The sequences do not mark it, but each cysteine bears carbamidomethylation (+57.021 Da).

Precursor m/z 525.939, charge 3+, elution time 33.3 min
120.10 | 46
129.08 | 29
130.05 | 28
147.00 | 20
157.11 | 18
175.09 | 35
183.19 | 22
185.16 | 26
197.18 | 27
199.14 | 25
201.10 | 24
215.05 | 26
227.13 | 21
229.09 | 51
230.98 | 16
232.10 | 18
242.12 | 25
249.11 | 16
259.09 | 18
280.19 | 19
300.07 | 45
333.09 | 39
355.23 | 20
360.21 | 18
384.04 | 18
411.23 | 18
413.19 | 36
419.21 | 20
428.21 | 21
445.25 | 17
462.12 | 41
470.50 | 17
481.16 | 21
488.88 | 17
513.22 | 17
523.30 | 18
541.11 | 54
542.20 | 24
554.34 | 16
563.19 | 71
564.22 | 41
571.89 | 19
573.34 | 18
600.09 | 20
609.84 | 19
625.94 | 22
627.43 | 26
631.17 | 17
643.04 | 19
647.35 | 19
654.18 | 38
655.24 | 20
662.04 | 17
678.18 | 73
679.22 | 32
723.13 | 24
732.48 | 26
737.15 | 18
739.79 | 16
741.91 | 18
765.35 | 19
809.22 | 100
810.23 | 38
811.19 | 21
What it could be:
1) IDAIQLIMDTETGR: 99%
Mods: none
Formula: C66H114N18O24S
Share of listed intensity explained: 44%
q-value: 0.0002
Taxon: Drosophila melanogaster
Order not fixed by the main ion series: I1-D2
Ions assigned: y1 175.09, y2-NH3 215.05, b2 229.09, y2 232.10, b3 300.07, y3 333.09, b4 413.19, y4 462.12, a5 513.22, b5 541.11, b5 isotope 542.20, y5 563.19, b6 654.18, b6 isotope 655.24, y6 678.18, y6 isotope 679.22, y7 809.22, y7 isotope 810.23

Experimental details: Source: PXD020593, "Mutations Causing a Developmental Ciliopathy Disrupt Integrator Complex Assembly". Organisms in this study: Drosophila melanogaster and Homo sapiens. Sample conditions: strain: S2. The sample was digested using trypsin. Instrument | Orbitrap Fusion. Expect fragment mass errors of up to 0.5 m/z.